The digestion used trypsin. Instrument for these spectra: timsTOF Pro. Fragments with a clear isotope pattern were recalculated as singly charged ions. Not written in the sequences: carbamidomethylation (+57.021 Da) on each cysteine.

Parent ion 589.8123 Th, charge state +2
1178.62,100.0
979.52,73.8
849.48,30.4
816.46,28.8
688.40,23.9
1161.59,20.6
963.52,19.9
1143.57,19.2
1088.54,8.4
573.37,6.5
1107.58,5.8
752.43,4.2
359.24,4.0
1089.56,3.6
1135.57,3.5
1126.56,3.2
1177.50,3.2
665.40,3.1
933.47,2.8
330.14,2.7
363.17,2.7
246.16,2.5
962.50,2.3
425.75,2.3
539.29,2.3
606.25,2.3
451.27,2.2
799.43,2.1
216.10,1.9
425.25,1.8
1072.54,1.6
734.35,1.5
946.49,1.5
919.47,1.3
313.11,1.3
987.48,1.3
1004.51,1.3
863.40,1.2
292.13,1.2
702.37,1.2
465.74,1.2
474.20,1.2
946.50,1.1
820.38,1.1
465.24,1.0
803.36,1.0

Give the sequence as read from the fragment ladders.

Neutral mass 1177.610 Da (precursor m/z 589.8123, 2+).

With water plus a proton (19.018) as the starting point, the y ladder from the C-terminus reads:
y2 246.16: +227.14 = a mass that would fit A + R, or L/I + N, or Q + V
y3 359.24: +113.08 = L/I
y ion 573.37: +214.13 = a mass that would fit L/I + T
y ion 688.40: +115.03 = D
y ion 816.46: +128.06 = Q
y ion 979.52: +163.06 = Y
y ion 1107.58: +128.06 = Q
What remains between the final y ion and the whole peptide (MH+)? 71.04 = A

b-ion ladder, read starting at the N-terminus, from a single proton (1.007):
b ion 363.17: +362.16 = residues left unassigned
b ion 606.25: +243.08 = a mass that would fit D + Q, or E + N
b ion 820.38: +214.13 = a mass that would fit L/I + T
b ion 933.47: +113.09 = L/I
b ion 1004.51: +71.04 = A
Gap from the last b ion to MH+ - H2O: 156.10 = R

These steps get as far as AQYQD{214.13}LAR, leaving the gaps open. I and L are not distinguished.

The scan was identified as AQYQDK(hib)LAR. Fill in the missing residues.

K(hib) weighs 214.132, for the gap of 214.13.
Whole peptide: calculated 1177.609 Da, measured 1177.610.

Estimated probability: 90%
Fragment assignments: y2 246.16 | internal QY 292.13 | y3 359.24 | b3 363.17 | b4-17 474.20 | y4 573.37 | b5 606.25 | y5 688.40 | y6-17 799.43 | b6-17 803.36 | y6 816.46 | b6 820.38 | b7 933.47 | y7-17 962.50 | y7 979.52 | b8-17 987.48 | b8 1004.51 | y8-18 1089.56 | y8 1107.58 | parent 1178.62